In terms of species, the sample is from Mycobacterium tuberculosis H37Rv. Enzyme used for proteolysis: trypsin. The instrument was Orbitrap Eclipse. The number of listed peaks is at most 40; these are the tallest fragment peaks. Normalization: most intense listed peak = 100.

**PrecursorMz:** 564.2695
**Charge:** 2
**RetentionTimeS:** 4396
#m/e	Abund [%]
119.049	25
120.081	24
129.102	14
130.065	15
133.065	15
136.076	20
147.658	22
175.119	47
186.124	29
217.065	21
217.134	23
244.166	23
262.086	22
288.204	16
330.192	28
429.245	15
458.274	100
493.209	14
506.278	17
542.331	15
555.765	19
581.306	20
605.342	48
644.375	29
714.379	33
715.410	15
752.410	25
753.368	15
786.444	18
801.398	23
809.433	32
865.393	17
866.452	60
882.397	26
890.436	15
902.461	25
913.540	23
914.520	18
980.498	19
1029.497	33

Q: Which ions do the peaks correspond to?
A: 120.081 [imm. F], 175.119 [y1], 262.086 [b2], 458.274 [y4], 605.342 [y5], 752.410 [y6], 809.433 [y7], 866.452 [y8], 980.498 [y9]

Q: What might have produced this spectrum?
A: M(+15.99)NGGFFPSVR, very strong

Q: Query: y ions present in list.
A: y1, y4, y5, y6, y7, y8 and y9.